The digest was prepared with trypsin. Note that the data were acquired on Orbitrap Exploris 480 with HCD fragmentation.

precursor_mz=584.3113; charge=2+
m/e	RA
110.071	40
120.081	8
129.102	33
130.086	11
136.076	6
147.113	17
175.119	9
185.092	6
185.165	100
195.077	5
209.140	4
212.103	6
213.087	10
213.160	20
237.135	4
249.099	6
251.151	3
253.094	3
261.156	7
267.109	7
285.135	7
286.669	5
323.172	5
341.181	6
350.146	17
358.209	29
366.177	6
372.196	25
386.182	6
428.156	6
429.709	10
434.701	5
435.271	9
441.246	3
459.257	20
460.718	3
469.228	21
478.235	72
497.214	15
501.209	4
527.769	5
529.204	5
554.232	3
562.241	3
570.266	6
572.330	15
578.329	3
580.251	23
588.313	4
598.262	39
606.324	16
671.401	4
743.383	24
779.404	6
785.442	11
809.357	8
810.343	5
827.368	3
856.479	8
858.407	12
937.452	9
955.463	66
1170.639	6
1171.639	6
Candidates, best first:
  LVPDHFTPNK [99%]
Elemental formula: C54H82N14O15; Precursor mass error: -0.3 ppm; Intensity explained: 77%; Protein: 3-isopropylmalate dehydratase large subunit (leuC, A0A857DJJ4); Taxon: Dehalobacter restrictus; Observed mass: 1166.608 Da; Order taken from the database: none
Fragment annotation: imm H = 110.071; imm F = 120.081; y1-H2O = 129.102; y1-NH3 = 130.086; y1 = 147.113; int. PD-CO = 185.092; a2 = 185.165; int. PN = 212.103; int. PD = 213.087; b2 = 213.160; int. DH = 253.094; y2 = 261.156; int. HF = 285.135; y3-NH3 = 341.181; int. PDH = 350.146; y3 = 358.209; y6++ = 372.196; int. HFT = 386.182; y7++ = 429.709; y4-H2O = 441.246; y4 = 459.257; y8-H2O++ = 469.228; y8++ = 478.235; int. PDHF = 497.214; int. DHFT = 501.209; y9++ = 527.769; y5-H2O = 588.313; int. PDHFT = 598.262; y5 = 606.324; y6 = 743.383; y7 = 858.407; y8-H2O = 937.452; y8 = 955.463